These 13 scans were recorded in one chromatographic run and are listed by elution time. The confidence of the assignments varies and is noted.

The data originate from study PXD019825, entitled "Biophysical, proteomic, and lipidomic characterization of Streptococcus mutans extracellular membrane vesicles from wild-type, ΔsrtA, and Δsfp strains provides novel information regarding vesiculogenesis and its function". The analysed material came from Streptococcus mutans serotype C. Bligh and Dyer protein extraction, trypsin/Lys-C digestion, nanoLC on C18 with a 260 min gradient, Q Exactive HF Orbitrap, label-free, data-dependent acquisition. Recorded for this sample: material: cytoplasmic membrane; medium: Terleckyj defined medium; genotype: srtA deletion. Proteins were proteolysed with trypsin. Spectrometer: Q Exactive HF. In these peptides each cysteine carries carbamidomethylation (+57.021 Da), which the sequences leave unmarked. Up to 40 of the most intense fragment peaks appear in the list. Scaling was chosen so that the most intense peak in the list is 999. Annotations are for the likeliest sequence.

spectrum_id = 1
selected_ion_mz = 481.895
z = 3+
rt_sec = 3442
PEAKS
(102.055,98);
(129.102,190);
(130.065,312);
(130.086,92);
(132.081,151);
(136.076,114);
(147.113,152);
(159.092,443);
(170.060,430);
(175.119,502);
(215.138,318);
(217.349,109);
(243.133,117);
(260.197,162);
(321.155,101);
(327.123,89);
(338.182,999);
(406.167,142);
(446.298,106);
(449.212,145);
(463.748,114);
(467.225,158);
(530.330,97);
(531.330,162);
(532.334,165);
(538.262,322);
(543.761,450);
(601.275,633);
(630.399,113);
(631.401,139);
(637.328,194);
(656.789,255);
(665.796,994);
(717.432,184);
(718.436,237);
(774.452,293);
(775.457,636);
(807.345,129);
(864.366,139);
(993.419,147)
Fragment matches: -
ID: unassigned

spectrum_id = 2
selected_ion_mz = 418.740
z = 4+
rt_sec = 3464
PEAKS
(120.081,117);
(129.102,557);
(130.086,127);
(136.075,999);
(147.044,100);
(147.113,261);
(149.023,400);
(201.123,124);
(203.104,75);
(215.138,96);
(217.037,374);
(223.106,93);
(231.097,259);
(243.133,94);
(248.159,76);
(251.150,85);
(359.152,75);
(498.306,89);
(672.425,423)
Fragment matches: -
ID: unassigned

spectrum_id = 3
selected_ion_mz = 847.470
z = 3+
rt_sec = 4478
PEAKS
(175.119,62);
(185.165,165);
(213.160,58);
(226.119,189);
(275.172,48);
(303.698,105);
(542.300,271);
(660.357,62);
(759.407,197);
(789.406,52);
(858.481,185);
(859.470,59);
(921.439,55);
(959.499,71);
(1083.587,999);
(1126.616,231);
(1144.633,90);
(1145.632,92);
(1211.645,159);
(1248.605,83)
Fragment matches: -
ID: unassigned

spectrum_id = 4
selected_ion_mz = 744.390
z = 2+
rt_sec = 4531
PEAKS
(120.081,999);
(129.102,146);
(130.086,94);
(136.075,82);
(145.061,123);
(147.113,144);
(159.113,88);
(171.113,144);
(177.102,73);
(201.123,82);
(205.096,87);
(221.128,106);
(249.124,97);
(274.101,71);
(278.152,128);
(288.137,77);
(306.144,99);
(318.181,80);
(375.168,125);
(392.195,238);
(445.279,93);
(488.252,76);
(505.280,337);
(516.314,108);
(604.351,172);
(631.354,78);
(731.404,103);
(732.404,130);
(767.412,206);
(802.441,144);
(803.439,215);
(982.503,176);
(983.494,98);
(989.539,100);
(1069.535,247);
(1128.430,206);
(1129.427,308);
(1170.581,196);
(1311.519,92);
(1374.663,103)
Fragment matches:
147.113,y1
392.195,y7^2
983.494,y9
505.280,b4
802.441,b7
129.102,y1-H2O
130.086,y1-NH3
488.252,b4-NH3
ID: M(ox)KKTSLPVGMHDK
How sure: uncertain, 40%
Competing matches: n/a

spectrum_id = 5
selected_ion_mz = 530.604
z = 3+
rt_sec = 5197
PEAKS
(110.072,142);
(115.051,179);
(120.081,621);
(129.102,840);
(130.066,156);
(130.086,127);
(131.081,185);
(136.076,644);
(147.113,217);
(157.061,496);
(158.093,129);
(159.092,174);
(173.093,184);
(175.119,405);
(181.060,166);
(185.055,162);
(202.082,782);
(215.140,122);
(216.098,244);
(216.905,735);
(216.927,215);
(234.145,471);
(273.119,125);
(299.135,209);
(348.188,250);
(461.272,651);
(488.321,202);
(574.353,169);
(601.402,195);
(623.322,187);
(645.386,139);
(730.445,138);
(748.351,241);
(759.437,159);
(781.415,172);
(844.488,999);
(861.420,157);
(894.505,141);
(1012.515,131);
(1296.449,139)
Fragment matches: -
ID: no reliable match

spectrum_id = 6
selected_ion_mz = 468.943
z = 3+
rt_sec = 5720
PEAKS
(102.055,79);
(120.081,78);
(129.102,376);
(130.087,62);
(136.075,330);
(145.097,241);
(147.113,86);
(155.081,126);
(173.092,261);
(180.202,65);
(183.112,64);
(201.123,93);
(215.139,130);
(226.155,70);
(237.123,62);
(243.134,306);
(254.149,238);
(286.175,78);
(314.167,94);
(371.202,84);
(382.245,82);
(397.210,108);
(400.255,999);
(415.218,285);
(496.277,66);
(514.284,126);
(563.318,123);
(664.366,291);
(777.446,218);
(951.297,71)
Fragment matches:
147.113,y1
400.255,y4
563.318,y5
664.366,y6
777.446,y7
173.092,b2
286.175,b3
415.218,b4
514.284,b5
129.102,y1-H2O
130.087,y1-NH3
382.245,y4-H2O
155.081,b2-H2O
397.210,b4-H2O
496.277,b5-H2O
145.097,a2
215.139,int LT
243.134,int LE
254.149,int PGV
102.055,imm E
136.075,imm Y
ID: TALEVLLTYPGVK as its M+1 isotope
How sure: probable, 90%
Competing matches: n/a

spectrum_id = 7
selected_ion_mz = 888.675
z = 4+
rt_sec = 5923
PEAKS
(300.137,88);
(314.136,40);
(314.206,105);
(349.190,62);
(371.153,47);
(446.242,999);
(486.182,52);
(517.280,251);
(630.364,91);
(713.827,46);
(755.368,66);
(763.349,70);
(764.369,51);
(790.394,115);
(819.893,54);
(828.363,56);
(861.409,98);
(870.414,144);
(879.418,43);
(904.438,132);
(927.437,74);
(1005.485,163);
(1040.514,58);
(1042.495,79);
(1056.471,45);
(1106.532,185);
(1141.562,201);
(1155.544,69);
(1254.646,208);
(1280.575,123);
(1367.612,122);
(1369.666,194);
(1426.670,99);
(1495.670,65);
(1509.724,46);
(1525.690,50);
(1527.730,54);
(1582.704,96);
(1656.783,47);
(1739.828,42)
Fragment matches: -
ID: none found

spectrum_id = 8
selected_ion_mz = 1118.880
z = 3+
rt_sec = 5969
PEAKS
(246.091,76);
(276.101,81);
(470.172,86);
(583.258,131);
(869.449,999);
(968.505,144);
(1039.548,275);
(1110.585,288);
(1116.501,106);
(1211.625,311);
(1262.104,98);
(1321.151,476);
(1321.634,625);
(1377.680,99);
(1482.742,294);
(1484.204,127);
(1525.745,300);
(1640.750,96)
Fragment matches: -
ID: unknown

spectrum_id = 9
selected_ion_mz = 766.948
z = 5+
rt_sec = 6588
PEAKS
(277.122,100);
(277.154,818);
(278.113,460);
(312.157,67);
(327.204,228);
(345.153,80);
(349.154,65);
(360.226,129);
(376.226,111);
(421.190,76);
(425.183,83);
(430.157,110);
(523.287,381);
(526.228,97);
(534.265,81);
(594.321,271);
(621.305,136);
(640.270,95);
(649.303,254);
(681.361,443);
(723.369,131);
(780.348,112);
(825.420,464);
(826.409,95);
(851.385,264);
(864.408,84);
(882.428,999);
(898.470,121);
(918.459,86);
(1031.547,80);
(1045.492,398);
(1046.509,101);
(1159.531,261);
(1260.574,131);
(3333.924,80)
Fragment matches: -
ID: no peptide assigned
Part of the spectrum fits: YLVFEASTGTENYQGEDQIYNFTNYGGSSAYNVK [z=5] - b2 277.154, y3 360.226, b3 376.226, y4 523.287, y5 594.321, y6 681.361, b6 723.369, y9 882.428, y10 1045.492, y11 1159.531

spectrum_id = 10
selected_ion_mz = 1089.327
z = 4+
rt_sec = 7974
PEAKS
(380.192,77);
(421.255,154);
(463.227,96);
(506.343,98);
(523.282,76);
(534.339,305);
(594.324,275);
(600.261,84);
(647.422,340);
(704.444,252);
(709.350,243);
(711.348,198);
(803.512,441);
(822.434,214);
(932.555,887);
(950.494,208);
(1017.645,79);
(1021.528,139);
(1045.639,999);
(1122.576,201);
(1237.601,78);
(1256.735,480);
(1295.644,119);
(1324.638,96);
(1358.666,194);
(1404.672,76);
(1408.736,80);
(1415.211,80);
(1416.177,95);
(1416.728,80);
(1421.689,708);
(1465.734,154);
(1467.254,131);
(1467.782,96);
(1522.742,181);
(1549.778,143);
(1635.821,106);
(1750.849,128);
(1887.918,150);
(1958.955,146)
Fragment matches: -
ID: unidentified

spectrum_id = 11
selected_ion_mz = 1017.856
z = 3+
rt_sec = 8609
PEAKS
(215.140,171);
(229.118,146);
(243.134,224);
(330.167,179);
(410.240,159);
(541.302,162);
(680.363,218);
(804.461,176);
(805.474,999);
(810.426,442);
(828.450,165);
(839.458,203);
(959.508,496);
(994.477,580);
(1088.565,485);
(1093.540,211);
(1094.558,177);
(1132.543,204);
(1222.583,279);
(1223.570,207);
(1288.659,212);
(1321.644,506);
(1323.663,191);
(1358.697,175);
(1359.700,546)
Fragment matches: -
ID: unknown

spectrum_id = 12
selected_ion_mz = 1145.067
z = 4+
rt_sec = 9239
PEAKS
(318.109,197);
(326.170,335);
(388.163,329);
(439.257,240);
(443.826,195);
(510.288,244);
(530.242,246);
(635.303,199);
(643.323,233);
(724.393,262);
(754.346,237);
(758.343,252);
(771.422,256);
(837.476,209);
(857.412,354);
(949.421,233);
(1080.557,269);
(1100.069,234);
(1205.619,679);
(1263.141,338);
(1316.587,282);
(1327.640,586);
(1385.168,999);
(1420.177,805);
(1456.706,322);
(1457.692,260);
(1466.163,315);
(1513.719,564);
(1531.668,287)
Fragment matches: -
ID: no peptide assigned

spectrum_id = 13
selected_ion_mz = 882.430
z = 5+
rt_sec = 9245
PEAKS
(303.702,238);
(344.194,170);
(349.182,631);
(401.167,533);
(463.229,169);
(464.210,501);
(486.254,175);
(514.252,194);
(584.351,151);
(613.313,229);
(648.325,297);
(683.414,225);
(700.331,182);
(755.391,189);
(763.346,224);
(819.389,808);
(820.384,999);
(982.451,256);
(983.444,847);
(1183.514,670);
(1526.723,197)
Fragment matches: -
ID: not identified